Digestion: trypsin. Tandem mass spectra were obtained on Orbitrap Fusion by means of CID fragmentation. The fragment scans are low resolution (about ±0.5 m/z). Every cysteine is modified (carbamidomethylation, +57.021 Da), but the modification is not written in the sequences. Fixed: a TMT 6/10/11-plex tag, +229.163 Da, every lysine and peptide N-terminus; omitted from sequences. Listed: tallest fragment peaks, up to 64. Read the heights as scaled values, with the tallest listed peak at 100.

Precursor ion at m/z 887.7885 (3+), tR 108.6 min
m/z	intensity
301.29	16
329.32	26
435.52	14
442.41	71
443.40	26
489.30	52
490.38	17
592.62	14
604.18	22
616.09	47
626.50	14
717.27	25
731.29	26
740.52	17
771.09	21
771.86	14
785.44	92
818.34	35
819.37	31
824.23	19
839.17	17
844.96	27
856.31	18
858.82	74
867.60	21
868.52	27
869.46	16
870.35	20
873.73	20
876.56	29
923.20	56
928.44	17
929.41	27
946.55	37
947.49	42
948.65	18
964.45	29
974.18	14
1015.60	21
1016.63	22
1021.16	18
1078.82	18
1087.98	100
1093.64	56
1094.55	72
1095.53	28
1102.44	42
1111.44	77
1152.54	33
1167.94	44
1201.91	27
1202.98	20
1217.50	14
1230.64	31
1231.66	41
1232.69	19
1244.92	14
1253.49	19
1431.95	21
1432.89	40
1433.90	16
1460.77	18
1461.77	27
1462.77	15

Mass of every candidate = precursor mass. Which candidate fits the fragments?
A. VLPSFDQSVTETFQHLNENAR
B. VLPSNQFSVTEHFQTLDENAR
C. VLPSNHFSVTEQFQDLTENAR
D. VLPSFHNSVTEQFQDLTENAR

B, i.e. VLPSNQFSVTEHFQTLDENAR.

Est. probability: 99%
Ion assignments:
  489.30 y4
  604.18 y5 +D
  717.27 y6 +L
  818.34 y7 +T
  946.55 y8 +Q
  1093.64 y9 +F
  1230.64 y10 +H
  616.09 y10++
  1460.77 y12 +TE
  731.29 y12++
  824.23 y14++ +SV
  329.32 b1 +V
  442.41 b2 +L
  626.50 b4 +PS
  740.52 b5 +N
  868.52 b6 +Q
  1015.60 b7 +F
  1431.95 b11
  858.82 b13++ +HF
  928.44 y8-H2O
  301.29 a1
  443.40 b2 iso1
  490.38 y4 iso1
  869.46 b6 iso1